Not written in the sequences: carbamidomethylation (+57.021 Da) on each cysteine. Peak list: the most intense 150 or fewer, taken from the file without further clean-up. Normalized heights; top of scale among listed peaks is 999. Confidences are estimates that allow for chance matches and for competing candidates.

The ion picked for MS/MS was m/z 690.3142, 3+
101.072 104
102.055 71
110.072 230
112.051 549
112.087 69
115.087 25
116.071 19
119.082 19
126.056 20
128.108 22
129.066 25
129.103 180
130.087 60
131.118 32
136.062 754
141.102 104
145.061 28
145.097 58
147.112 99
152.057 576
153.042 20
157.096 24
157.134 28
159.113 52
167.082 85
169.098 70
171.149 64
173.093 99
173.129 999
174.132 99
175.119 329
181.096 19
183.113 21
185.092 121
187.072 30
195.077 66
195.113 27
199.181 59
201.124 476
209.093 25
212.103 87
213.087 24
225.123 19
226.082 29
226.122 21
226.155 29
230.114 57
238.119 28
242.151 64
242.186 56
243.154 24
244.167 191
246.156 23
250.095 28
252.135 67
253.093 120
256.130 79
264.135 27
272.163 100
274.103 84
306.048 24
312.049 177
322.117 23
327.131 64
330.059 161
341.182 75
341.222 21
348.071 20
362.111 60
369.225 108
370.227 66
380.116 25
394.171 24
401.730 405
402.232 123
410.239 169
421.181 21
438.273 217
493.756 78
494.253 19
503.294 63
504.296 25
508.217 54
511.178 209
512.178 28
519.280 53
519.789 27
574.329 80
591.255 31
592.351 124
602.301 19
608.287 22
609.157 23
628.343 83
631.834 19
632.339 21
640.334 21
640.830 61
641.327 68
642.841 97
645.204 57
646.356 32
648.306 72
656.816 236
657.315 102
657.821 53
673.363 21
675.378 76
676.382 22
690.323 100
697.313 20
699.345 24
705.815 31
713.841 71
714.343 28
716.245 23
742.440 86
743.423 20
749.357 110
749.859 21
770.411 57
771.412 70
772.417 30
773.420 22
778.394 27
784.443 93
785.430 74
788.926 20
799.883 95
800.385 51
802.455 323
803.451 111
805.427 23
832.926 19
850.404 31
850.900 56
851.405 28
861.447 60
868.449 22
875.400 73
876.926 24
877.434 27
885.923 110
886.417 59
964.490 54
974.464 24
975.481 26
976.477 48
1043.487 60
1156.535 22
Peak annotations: 175.12 -> y1 | 802.46 -> y7 | 401.73 -> y7++ | 201.12 -> b2 | 272.16 -> b3 | 784.44 -> y7-H2O | 785.43 -> y7-NH3 | 493.76 -> y9-H3PO4++ | 591.26 -> y10-H2O++ | 608.29 -> y11-H3PO4++ | 656.82 -> y12-H3PO4++ | 713.84 -> y13-H3PO4++ | 749.36 -> y14-H3PO4++ | 799.88 -> y15-H3PO4++ | 850.40 -> y16-H3PO4++ | 885.92 -> y17-H3PO4++ | 183.11 -> b2-H2O | 641.33 -> b7-H2O | 173.13 -> a2 | 244.17 -> a3 | 690.32 -> precursor+++ | 327.13 -> internal-PND | 609.16 -> internal-PNDS[Phospho]D | 628.34 -> internal-PSSSLR | 112.09 -> imm R-NH3 | 174.13 -> a2 isotope | 402.23 -> y7++ isotope | 494.25 -> y9-H3PO4++ isotope | 657.32 -> y12-H3PO4++ isotope | 657.82 -> y12-H3PO4++ 2nd isotope | 714.34 -> y13-H3PO4++ isotope | 749.86 -> y14-H3PO4++ isotope | 800.39 -> y15-H3PO4++ isotope | 803.45 -> y7 isotope | 850.90 -> y16-H3PO4++ isotope | 851.41 -> y16-H3PO4++ 2nd isotope | 886.42 -> y17-H3PO4++ isotope
Hits:
  SLATTANPNDS[Phospho]DPSSSLRR (prob. 99%)
Modified residues: phosphorylation on S11
Elemental formula: C79H134N27O36P
Error: -0.7 ppm
Explained intensity: 38%
Bonds covered: 4 of 18
Neutral mass: 2067.921 Da

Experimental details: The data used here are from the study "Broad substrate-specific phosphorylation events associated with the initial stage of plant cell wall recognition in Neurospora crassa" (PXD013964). The sample was obtained from Neurospora crassa. Sample conditions: strain: FGSC 2489; genotype: wild type; medium: Vogel's salts, pre-grown on 2% sucrose; treatment: cellobiose; dose: 0.5%; time: 2 minute; extract: IMAC phosphopeptide enrichment. For these measurements the instrument was Q Exactive.